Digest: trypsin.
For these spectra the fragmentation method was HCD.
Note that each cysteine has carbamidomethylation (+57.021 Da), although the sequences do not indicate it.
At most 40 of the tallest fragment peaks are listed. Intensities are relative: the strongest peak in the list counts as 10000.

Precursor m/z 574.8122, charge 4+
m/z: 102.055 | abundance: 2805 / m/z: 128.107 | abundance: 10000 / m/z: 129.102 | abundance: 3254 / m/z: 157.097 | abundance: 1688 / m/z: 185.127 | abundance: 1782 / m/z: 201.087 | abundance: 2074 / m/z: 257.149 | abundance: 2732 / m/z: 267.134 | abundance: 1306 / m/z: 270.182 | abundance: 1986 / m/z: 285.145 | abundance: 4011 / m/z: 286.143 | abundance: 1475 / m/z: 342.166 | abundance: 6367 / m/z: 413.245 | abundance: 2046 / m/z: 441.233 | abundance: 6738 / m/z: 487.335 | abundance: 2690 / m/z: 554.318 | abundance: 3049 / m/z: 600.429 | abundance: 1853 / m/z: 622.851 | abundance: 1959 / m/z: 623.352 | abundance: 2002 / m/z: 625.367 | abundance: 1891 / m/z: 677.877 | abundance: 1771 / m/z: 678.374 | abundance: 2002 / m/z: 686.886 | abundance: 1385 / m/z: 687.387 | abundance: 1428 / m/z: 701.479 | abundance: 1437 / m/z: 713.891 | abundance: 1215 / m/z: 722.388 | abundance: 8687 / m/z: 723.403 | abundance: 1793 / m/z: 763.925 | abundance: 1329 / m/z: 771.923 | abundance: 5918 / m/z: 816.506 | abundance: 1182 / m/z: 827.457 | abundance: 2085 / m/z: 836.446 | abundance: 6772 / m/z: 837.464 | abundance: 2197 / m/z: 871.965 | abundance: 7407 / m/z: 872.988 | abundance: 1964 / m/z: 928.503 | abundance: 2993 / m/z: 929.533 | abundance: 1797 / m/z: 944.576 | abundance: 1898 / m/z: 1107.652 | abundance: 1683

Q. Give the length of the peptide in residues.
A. It contains 20 residues.

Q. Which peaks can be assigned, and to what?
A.
487.335: y(4)
722.388: y(12)^2
771.923: y(13)^2 +V
836.446: y(14)^2 +E
871.965: y(15)^2 +A
928.503: y(16)^2 +L
285.145: b(2) +(+42.01)-LE
342.166: b(3) +G
441.233: b(4) +V
554.318: b(5) +L
129.102: y(1)-H2O
267.134: b(2)-H2O
128.107: a(1)
257.149: a(2)
157.097: int(GV)
185.127: int(LA)
201.087: int(AE)
270.182: int(GVL)
102.055: imm. E

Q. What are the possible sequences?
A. {"(+42.01)-LEGVLAEVAQHYQDTLIRAK": "99%"}

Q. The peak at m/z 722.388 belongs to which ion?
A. That's y(12)^2 at m/z 722.388, in other words the last 12 residues (AQHYQDTLIRAK), charge 2+.

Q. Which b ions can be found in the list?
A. b2, b3, b4 and b5.

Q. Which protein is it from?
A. Ras GTPase-activating-like protein IQGAP1 (IQGAP1, P46940), residues 568 to 587.

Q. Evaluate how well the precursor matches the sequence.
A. Expected m/z 574.8129; deviation -1.1 ppm.